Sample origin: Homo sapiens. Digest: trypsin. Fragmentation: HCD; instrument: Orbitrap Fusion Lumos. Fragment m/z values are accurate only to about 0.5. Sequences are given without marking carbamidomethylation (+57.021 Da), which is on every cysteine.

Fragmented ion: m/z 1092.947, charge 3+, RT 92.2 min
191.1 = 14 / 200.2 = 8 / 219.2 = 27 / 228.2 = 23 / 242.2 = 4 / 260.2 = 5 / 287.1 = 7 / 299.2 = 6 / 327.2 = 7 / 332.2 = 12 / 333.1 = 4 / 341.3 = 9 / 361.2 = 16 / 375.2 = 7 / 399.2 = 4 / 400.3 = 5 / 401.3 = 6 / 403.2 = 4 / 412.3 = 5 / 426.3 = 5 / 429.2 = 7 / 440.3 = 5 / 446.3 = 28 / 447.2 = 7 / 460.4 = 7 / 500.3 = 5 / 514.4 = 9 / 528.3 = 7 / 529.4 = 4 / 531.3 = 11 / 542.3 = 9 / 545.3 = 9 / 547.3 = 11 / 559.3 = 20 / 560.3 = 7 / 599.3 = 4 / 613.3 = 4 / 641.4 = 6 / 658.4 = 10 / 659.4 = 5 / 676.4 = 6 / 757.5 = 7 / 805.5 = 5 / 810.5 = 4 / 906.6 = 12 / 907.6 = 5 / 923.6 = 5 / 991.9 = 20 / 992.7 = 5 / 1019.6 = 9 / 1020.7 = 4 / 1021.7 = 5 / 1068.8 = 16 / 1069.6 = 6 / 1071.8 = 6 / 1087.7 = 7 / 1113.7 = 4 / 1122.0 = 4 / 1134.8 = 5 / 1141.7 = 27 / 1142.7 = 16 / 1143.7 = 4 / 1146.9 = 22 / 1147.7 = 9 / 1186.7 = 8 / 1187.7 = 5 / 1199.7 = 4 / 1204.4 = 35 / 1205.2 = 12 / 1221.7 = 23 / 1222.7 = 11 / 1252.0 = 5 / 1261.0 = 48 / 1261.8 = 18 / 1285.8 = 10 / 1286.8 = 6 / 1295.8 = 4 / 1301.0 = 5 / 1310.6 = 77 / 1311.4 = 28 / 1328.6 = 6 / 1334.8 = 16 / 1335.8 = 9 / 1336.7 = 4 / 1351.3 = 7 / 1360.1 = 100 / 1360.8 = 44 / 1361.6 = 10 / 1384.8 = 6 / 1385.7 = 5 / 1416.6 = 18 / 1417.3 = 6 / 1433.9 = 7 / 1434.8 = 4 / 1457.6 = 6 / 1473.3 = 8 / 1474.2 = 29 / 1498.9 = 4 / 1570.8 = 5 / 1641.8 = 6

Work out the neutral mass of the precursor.
The value is 3275.819 Da, the product of (m/z − 1.00728) and 3.

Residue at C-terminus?
Lysine, i.e. K.

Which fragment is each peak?
260.2	y2+ +LK
361.2	y3+ +T
460.4	y4+ +V
547.3	y5+ +S
676.4	y6+ +E
805.5	y7+ +E
906.6	y8+ +T
1019.6	y9+ +I
1134.8	y10+ +D
1221.7	y11+ +S
1334.8	y12+ +I
1433.9	y13+ +V
991.9	y19++
1068.8	y21++ +PG
1146.9	y22++ +R
1204.4	y23++ +D
1261.0	y24++ +L
1310.6	y25++ +V
1360.1	y26++ +V
1416.6	y27++ +I
1473.3	y28++ +N
219.2	b2+ +AF
332.2	b3+ +I
446.3	b4+ +N
559.3	b5+ +I
658.4	b6+ +V
757.5	b7+ +V
1141.7	b10+ +LDR
1295.8	b12+ +PG
429.2	b4-NH3+
542.3	b5-NH3+
641.4	b6-NH3+
191.1	a2+
1113.7	a10+
447.2	b4+ isotope
560.3	b5+ isotope
907.6	y8+ isotope
1020.7	y9+ isotope
1142.7	b10+ isotope
1222.7	y11+ isotope
1335.8	y12+ isotope
1434.8	y13+ isotope

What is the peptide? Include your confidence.
#1 AFINIVVLDRPGPPTGPVVISDITEESVTLK (confidence 0.99)

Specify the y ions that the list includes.
y2, y3, y4, y5, y6, y7, y8, y9, y10, y11, y12, y13, y19, y21, y22, y23, y24, y25, y26, y27 and y28.

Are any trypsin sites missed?
The peptide contains none.